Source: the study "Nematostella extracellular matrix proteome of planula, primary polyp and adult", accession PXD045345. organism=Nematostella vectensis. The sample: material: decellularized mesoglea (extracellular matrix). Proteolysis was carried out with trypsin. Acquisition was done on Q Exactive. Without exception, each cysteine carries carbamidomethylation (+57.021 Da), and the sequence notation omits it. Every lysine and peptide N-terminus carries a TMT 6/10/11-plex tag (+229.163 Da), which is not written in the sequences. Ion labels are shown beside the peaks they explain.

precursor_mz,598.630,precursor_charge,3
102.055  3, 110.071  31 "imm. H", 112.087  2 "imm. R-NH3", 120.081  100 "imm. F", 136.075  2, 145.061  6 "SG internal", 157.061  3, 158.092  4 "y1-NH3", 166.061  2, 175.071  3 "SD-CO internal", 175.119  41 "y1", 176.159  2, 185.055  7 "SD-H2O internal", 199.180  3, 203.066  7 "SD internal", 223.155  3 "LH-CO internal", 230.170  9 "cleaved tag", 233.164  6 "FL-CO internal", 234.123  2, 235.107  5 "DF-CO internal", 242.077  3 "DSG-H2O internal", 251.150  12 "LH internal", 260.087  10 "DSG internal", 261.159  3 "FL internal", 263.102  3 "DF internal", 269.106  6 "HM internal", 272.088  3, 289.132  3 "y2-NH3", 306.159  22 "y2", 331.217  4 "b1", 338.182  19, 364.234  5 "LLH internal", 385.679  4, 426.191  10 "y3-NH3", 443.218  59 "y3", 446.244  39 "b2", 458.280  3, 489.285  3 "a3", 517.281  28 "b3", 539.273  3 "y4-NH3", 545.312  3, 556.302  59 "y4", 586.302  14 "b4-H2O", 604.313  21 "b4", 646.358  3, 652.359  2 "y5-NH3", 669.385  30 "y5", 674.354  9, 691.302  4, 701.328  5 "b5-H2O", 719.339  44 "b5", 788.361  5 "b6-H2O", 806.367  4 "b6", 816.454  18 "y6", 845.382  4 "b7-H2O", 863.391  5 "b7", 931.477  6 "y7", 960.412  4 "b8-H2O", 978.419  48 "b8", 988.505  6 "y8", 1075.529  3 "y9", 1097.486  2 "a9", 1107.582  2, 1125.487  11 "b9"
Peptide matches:
* TN[+0.9840]ASDSGDFLLHMR 99%
Share of listed intensity explained: 91%
Bond coverage: 13 of 13
Stretches of unproven order: none